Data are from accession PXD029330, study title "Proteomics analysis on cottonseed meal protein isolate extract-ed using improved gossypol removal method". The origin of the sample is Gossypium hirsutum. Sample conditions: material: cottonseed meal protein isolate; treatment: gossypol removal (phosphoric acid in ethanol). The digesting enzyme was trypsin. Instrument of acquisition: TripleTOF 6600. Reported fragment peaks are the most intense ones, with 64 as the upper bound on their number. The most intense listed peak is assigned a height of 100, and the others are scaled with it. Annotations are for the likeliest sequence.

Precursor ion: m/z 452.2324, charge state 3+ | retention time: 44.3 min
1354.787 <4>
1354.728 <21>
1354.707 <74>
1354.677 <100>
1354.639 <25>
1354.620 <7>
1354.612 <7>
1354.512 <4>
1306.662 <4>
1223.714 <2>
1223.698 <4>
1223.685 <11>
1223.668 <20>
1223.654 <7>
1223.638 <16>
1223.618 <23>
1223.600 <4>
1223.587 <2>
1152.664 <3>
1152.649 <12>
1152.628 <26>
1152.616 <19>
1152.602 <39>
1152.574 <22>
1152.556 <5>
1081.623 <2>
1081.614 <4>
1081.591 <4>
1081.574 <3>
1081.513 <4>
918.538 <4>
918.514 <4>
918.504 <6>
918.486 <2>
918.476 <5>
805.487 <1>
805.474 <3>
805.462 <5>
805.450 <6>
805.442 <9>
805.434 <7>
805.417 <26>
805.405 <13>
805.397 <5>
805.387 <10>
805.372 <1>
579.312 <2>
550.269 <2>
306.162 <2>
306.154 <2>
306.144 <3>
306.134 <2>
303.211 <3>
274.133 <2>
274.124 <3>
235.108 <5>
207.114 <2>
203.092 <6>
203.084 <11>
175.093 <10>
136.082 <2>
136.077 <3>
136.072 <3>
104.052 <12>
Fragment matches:
* 303.21 = y2+ +KR
* 805.42 = y6+
* 918.50 = y7+ +L
* 1081.57 = y8+ +Y
* 1152.60 = y9+ +A
* 1223.64 = y10+ +A
* 203.08 = b2+ +MA
* 274.12 = b3+ +A
* 550.27 = b5+ +YL
* 175.09 = a2+
* 1354.68 = prec+
* 306.14 = internal-AAY
* 104.05 = imm(M)
* 136.08 = imm(Y)
Proposed peptide: MAAYLPEFEKR 98%
Mods: none
Error: +0.2 ppm
Share of listed intensity explained: 36%